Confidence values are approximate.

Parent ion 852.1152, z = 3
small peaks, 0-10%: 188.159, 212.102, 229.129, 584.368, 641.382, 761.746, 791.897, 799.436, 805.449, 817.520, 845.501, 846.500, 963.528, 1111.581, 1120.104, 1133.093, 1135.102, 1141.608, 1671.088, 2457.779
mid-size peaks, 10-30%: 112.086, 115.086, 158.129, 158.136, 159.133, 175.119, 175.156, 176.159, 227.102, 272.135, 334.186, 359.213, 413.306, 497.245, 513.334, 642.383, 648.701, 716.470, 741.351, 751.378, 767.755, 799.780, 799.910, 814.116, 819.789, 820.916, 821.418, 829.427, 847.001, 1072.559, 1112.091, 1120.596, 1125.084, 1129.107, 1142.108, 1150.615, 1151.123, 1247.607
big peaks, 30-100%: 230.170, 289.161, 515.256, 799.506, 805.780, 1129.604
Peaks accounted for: 799.506 b3-H3PO4; 230.170 intact tag; 515.256 y4; 289.161 y2; 175.119 y1; 112.086 immonium R-NH3; 716.470 b2; 272.135 y2-NH3; 359.213 b1; 829.427 y14 2+; 741.351 y6; 1125.084 b15-NH3 2+; 497.245 y4-H2O
Top candidate: (tmt)-EK(tmt)T(ph)PPRPQGQRPEPENR 0.90
Modifications: a TMT 6/10/11-plex tag on the N-terminus, a TMT 6/10/11-plex tag on K2 and phosphorylation on T3 | Calculated mass: 2553.3219 Da | Mass error: +0.7 ppm | Species: Homo sapiens | Residues the ladder does not order: P4-R11, P12-E13, P14-E15

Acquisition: Origin (species): Homo sapiens. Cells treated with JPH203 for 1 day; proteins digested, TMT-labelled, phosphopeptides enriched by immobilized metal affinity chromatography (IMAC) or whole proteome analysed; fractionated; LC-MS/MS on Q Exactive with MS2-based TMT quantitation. Conditions of this sample: strain: KKU-100; material: biliary tract cancer cells; extract: IMAC phosphopeptide enrichment. Enzymatic digestion was performed using trypsin. The data come from Q Exactive.